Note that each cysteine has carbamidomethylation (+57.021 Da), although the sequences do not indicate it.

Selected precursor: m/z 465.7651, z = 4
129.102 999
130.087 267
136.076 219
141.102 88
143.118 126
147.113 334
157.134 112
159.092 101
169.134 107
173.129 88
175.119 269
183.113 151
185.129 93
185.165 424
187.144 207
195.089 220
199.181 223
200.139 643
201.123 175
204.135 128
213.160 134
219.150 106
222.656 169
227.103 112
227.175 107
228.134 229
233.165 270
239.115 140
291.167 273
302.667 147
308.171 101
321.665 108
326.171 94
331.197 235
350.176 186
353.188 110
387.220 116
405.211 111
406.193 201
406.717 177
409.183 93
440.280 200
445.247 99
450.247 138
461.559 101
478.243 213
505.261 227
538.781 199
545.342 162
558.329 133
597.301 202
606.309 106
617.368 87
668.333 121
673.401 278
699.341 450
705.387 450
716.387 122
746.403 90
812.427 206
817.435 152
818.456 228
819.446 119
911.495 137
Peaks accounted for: y1-H2O+ (129.102); y1-NH3+ (130.087); y1+ (147.113); y4-NH3++ (195.089); y2+ (204.135); y3+ (291.167); IGH internal (308.171); y6++ (321.665); a3+ (331.197); y7++ (350.176); b6-H2O++ (353.188); y4+ (406.193); y8++ (406.717); GHVD internal (409.183); b4-H2O+ (478.243); y5+ (505.261); y7+ (699.341); y8+ (812.427); b7-H2O+ (818.456); y9+ (911.495)
Match: EKTHINLIVIGHVDSGK [0.99]
PTMs: none
Theoretical neutral mass: 1859.0265 Da
Precursor mass error: +2.6 ppm
Intensity explained: 39%
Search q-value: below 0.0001
Neutral mass: 1859.031 Da
Residues the ladder does not order: E1-I8

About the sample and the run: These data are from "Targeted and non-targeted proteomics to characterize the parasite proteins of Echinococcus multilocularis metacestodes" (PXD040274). The sample was sourced from Echinococcus multilocularis. Experimental condition: material: metacestode vesicle tissue; method: nanoLC C18, Q Exactive, data-dependent label-free. Cleavage enzyme: trypsin. Fragmentation was carried out by HCD.